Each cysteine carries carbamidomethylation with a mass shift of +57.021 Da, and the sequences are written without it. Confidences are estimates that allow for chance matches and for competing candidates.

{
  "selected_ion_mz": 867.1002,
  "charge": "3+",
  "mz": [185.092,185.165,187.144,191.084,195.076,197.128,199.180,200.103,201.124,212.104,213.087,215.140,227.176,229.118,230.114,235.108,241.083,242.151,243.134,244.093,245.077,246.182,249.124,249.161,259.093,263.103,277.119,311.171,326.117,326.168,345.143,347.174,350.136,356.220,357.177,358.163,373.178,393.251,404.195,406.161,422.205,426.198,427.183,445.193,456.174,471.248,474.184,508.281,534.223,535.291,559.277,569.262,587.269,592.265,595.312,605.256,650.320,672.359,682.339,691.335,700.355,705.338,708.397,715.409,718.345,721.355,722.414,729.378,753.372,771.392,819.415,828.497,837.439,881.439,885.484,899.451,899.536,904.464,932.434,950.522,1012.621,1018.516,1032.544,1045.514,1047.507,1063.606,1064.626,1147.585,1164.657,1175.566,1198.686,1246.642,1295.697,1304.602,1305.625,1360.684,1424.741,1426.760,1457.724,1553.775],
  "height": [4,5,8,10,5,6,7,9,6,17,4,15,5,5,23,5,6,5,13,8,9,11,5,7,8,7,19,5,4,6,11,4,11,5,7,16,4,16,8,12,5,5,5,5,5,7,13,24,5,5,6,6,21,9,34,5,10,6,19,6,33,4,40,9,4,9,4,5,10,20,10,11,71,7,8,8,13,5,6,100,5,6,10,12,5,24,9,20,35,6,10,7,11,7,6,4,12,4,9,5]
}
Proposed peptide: TQDELLAQFEEMTLIELSDFVK (prob. 0.99)
PTMs: none
Chemical formula: C116H183N25O40S
Mass error: +0.5 ppm
Bonds covered: 19 of 21
Source protein: Large ribosomal subunit protein bL12 (rplL, A0ABY3Z4W8)
Species: Streptomyces rimosus
Neutral mass: 2598.279 Da
Order not fixed by the main ion series: T1-Q2, V21-K22
Explained peaks: y2 at 246.182; y3 at 393.251; y3++ at 197.128; y4 at 508.281; y5 at 595.312; y6 at 708.397; y7 at 837.439; y8 at 950.522; y9 at 1063.606; y10 at 1164.657; y11 at 1295.697; y12 at 1424.741; y13 at 1553.775; b2 at 230.114; b3 at 345.143; b4 at 474.184; b5 at 587.269; b6 at 700.355; b7 at 771.392; b8 at 899.451; b10 at 1175.566; b11 at 1304.602; b2-H2O at 212.104; b2-NH3 at 213.087; b4-H2O at 456.174; b5-H2O at 569.262; b6-H2O at 682.339; b8-H2O at 881.439; a5 at 559.277; a6 at 672.359; internal TL-CO at 187.144; internal LL-CO at 199.180; internal AQ at 200.103; internal LS at 201.124; internal TL at 215.140; internal LL at 227.176; internal DF-CO at 235.108; internal EE-H2O at 241.083; internal EL at 243.134; internal QD at 244.093; internal DE at 245.077; internal FE-CO at 249.124; internal EE at 259.093; internal DF at 263.103; internal FE at 277.119; internal AQF at 347.174; internal SDF at 350.136; internal ELL at 356.220; internal DEL at 358.163; internal FEE at 406.161; internal ELSD at 445.193; internal DELL at 471.248; internal QFEE at 534.223

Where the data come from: Source species: Streptomyces rimosus subsp. rimosus. Sample details: material: cells. Enzyme used for proteolysis: trypsin. The experiment used Q Exactive HF as its mass spectrometer. Peaks come from MaxQuant's processed lists, in which most multiply charged fragments are given as 1+.